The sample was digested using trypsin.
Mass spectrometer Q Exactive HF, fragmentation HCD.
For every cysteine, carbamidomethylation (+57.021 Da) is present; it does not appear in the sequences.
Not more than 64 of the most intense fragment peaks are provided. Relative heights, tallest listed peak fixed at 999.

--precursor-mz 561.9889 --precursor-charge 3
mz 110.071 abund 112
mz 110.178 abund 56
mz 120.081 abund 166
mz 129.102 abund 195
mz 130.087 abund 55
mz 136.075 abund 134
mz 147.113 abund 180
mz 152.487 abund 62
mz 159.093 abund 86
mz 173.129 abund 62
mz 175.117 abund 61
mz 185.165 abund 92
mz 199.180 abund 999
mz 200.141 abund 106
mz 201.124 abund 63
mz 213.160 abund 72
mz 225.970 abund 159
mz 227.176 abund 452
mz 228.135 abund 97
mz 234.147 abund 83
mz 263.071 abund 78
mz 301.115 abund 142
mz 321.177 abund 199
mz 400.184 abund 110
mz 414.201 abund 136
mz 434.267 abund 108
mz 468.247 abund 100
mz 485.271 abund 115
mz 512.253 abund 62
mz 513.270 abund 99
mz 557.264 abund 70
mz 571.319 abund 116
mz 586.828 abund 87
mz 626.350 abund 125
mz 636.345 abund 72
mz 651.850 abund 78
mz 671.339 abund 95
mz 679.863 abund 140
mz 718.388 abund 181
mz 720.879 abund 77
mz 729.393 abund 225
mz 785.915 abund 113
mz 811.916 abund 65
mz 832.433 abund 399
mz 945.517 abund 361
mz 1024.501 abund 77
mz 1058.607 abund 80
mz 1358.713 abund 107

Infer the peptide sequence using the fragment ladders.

Precursor m/z 561.9889 at 3+ works out to 1682.945 Da neutral mass.

With water plus a proton (19.018) as the starting point, the y ladder from the C-terminus reads:
y1 147.113: +128.095 = K
y2 234.147: +87.034 = S
y3 321.177: +87.030 = S
y4 434.267: +113.090 = L/I
y5 571.319: +137.052 = H
y6 718.388: +147.069 = F
y7 832.433: +114.045 = N
y8 945.517: +113.084 = L/I
y9 1058.607: +113.090 = L/I
y? 1358.713: +300.106 = a gap, perhaps H + Y, or N + W
Difference between MH+ and the last y ion: 325.24 = a gap of unknown composition

Starting from a proton (1.007), the b series reads from the N-terminus:
b2 227.176: +226.169 = tentatively L/I + L/I
b? 626.350: +399.174 = a gap of unknown composition

From b 227.176, y 1358.713 and the neutral mass: 99.07 = V

These steps get as far as <226.169>V<300.106>LLNFHLSSK, leaving the gaps open. L stands for leucine or isoleucine, which have the same mass.

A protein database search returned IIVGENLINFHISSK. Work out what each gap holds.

226.169 = II (calculated 226.168)
300.106 = GEN (calculated 300.107)
The whole peptide comes to 1682.936 Da, against 1682.945 measured.

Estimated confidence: 99%
Annotated peaks:
* 199.180 = a2
* 227.176 = b2
* 832.433 = y7
* 945.517 = y8
* 729.393 = y13++
* 321.177 = y3
* 129.102 = y1-H2O
* 718.388 = y6
* 147.113 = y1
* 120.081 = F immonium
* 301.115 = GEN internal
* 679.863 = y12++
* 414.201 = GENL internal
* 626.350 = b6
* 571.319 = y5
* 110.071 = H immonium
* 400.184 = VGEN internal
* 434.267 = y4
* 1358.713 = y12
* 200.141 = NL-CO internal
* 228.135 = NL internal
* 671.339 = y12-NH3++
* 185.165 = IV-CO internal
* 586.828 = y10++
* 234.147 = y2
* 1058.607 = y9
* 720.879 = y13-NH3++
* 213.160 = IV internal
* 201.124 = IS internal
* 173.129 = IS-CO internal
* 130.087 = y1-NH3